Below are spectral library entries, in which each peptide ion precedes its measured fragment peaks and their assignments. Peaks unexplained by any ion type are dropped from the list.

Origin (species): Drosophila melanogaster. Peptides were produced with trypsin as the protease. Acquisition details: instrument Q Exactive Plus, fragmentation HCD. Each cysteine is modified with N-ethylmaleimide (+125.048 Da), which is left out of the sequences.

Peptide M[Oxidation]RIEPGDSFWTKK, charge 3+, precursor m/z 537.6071
120.081, 79% "immonium F"
129.103, 95% "y1-H2O"
130.087, 21% "y1-NH3"
147.113, 46% "y1"
159.092, 24% "immonium W"
270.109, 31% "internal-PGD"
275.208, 15% "y2"
376.256, 24% "y3"
398.722, 33% "y6^2+"
482.273, 18% "b4-CH4SO"
516.273, 36% "parent-CH4SO^3+"
531.601, 15% "parent-H2O^3+"
531.936, 26% "parent-H2O^3+ isotope"
533.273, 50% "y9^2+"
546.271, 100% "b4"
562.336, 51% "y4"
709.405, 19% "y5"
751.373, 14% "b7-CH4SO"
796.438, 26% "y6"
815.371, 27% "b7"
902.404, 19% "b8"
911.465, 15% "y7"
968.484, 14% "y8"
Match confidence: 0.99

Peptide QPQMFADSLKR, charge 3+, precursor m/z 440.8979
101.072, 26% "a1"
104.053, 18% "immonium M"
120.081, 96% "immonium F"
175.119, 42% "y1"
208.108, 18% "b2-H2O"
209.092, 37% "b2-NH3"
226.119, 16% "b2"
252.169, 28% "y4^2+"
303.215, 15% "y2"
309.683, 14% "y5^2+"
336.167, 14% "b3-H2O"
337.151, 59% "b3-NH3"
345.201, 41% "y6^2+"
418.735, 63% "y7^2+"
434.893, 100% "parent-H2O^3+"
467.208, 21% "b4-H2O"
484.255, 23% "y8^2+"
503.330, 24% "y4"
539.772, 35% "y9-NH3^2+"
618.357, 36% "y5"
689.395, 34% "y6"
836.464, 16% "y7"
Match confidence: 0.99

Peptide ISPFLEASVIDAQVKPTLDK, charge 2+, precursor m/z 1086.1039
217.134, 7% "internal-PF-CO"
245.129, 10% "internal-PF"
262.140, 8% "y2"
332.160, 8% "internal-SPF"
358.213, 16% "internal-PFL"
417.251, 8% "a4"
445.246, 19% "b4"
487.256, 21% "internal-PFLE"
558.292, 15% "internal-PFLEA"
558.329, 11% "b5"
573.325, 66% "y5"
645.325, 19% "internal-PFLEAS"
687.374, 17% "b6"
701.420, 26% "y6"
740.400, 6% "b7-H2O"
758.409, 19% "b7"
800.488, 12% "y7"
827.432, 10% "b8-H2O"
845.441, 7% "b8"
863.986, 7% "y16^2+"
926.497, 18% "b9-H2O"
928.545, 6% "y8"
944.508, 14% "b9"
977.540, 10% "y18-NH3^2+"
986.044, 100% "y18^2+"
999.586, 31% "y9"
1029.563, 9% "y19^2+"
1030.061, 17% "y19^2+ isotope"
1057.591, 10% "b10"
1077.100, 10% "parent-H2O^2+"
1077.598, 15% "parent-NH3^2+"
1114.613, 34% "y10"
1172.623, 8% "b11"
1227.695, 69% "y11"
1326.763, 28% "y12"
1413.796, 44% "y13"
1470.789, 6% "b14"
1471.792, 6% "b14 isotope"
1484.835, 37% "y14"
1613.875, 30% "y15"
1726.970, 11% "y16"
Match confidence: 0.99

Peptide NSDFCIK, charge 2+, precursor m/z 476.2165
84.082, 12% "immonium K-NH3"
86.097, 100% "immonium L/I"
87.056, 29% "a1"
88.040, 20% "immonium D"
120.081, 17% "immonium F"
129.103, 17% "y1-H2O"
130.087, 8% "y1-NH3"
147.113, 22% "y1"
174.088, 11% "a2"
185.056, 3% "b2-NH3"
202.082, 9% "b2"
260.197, 6% "y2"
467.706, 3% "parent-NH3^2+"
488.255, 8% "y3"
635.323, 12% "y4"
750.349, 9% "y5"
837.380, 6% "y6"
Match confidence: 0.99

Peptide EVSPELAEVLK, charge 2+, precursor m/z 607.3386
84.045, 4% "immonium E-H2O"
84.082, 6% "immonium K-NH3"
86.097, 66% "immonium L/I"
102.055, 7% "a1"
129.103, 11% "y1-H2O"
130.086, 4% "y1-NH3"
147.113, 14% "y1"
157.097, 8% "internal-SP-CO"
185.092, 10% "internal-SP"
185.128, 4% "internal-LA"
187.108, 4% "internal-VS"
199.108, 5% "internal-PE-CO"
201.124, 64% "a2"
211.108, 13% "b2-H2O"
227.103, 16% "internal-PE"
229.119, 29% "b2"
260.197, 8% "y2"
298.140, 26% "b3-H2O"
300.156, 4% "internal-AEV"
314.135, 7% "internal-SPE"
316.150, 5% "b3"
340.187, 6% "internal-PEL"
359.266, 5% "y3"
440.761, 6% "y8-H2O^2+"
449.766, 100% "y8^2+"
484.276, 5% "y9-H2O^2+"
488.308, 7% "y4"
493.282, 34% "y9^2+"
524.235, 6% "b5-H2O"
540.267, 4% "internal-PELAE"
559.346, 22% "y5"
639.335, 5% "internal-PELAEV"
672.430, 23% "y6"
726.368, 4% "b7"
783.459, 4% "y7-H2O"
801.471, 16% "y7"
898.525, 53% "y8"
985.557, 44% "y9"
Match confidence: 0.99